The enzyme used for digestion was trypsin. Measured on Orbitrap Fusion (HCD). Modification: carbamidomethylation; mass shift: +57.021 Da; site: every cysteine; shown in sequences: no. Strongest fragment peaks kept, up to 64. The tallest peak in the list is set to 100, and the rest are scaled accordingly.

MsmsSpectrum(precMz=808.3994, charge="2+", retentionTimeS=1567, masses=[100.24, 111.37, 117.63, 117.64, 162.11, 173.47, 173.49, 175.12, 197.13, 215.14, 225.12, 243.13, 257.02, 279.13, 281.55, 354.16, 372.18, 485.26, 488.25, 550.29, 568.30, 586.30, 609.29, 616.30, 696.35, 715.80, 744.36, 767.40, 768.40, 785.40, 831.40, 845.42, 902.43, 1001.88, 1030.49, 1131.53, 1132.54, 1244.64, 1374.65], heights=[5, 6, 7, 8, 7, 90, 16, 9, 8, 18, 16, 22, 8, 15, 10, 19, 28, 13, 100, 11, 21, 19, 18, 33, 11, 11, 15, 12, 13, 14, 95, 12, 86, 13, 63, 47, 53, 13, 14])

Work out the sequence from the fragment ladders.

For precursor m/z 808.3994 and charge 2+: neutral mass 1614.784 Da.

y ions, from the C-terminus, starting at water plus a proton (19.018):
y1 175.12: +156.10 = R
y ion 488.25: +313.13 = a gap, left open
y ion 616.30: +128.05 = Q
y ion 744.36: +128.06 = Q
y ion 831.40: +87.04 = S
y ion 902.43: +71.03 = A
y ion 1030.49: +128.06 = Q
y ion 1131.53: +101.04 = T
Taking the last y ion from MH+ leaves 484.26 = a gap, left open

From the N-terminus, the b series, with one proton (1.007) as its origin:
b2 243.13: +242.12 = a gap, perhaps E + L/I, or K + N
b3 372.18: +129.05 = E
b4 485.26: +113.08 = L/I
b5 586.30: +101.04 = T
b7 785.40: +199.10 = a gap, perhaps A + Q

Partial sequence: (242.12 Da)ELTQASQQ(313.13 Da)R. I and L are not distinguished.

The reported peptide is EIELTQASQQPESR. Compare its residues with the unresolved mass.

242.12: EI, 242.127 by calculation
313.13: PES, 313.127 by calculation
Peptide mass: 1614.785 Da (calculated).

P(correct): 0.99
Explained peaks: 175.12 is y1, 488.25 is y4, 616.30 is y5, 744.36 is y6, 831.40 is y7, 902.43 is y8, 1030.49 is y9, 1131.53 is y10, 243.13 is b2, 372.18 is b3, 485.26 is b4, 586.30 is b5, 785.40 is b7, 225.12 is b2-H2O, 354.16 is b3-H2O, 568.30 is b5-H2O, 696.35 is b6-H2O, 767.40 is b7-H2O, 215.14 is a2, 1132.54 is y10 isotope